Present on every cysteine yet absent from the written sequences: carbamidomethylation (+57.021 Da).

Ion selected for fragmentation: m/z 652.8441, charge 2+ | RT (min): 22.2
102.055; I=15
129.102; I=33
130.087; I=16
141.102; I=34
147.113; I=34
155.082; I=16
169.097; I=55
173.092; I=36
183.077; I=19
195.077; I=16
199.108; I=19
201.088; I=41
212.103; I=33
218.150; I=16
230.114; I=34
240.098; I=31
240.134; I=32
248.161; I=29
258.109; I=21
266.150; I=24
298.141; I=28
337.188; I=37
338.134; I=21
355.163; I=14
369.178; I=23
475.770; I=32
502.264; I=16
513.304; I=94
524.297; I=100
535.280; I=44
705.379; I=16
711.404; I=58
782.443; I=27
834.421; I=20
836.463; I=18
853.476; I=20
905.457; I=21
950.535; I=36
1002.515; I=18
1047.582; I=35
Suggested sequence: QEPPAAPTPPTAK
Assignment confidence: 99%
Modified residues: none; Calculated monoisotopic mass: 1303.6772 Da; Species: Felis catus; Measured neutral mass: 1303.674 Da; Order taken from the database: Q1-E2, P7-T8, P9-T11
Ions assigned: y11++ = 524.30, y5 = 513.30, y7 = 711.40, internal PA = 169.10, internal PPAA = 337.19, y10 = 950.54, internal TA = 173.09, y11 = 1047.58, internal PA-CO = 141.10, y1 = 147.11, a2 = 230.11, y1-H2O = 129.10, y10++ = 475.77, internal PAA = 240.13, b2-H2O = 240.10, y8 = 782.44, internal PPA = 266.15, b2 = 258.11, b3-NH3 = 338.13, y9 = 853.48, internal PT = 199.11, internal TA-H2O = 155.08, y1-NH3 = 130.09, y2 = 218.15, imm. E = 102.06, b3 = 355.16
Looks chimeric with: EATPAEAVSAETK, charge 2, m/z 652.33; its peaks: b2 = 201.09, y2 = 248.16, y7 = 705.38, y8 = 834.42, y9 = 905.46, y10 = 1002.52

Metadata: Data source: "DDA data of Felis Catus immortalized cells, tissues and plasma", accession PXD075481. Source organism: Felis catus. The sample: material: brain tissue; health: healthy. The peptides come from proteins digested with trypsin. These are HCD spectra acquired on Q Exactive HF.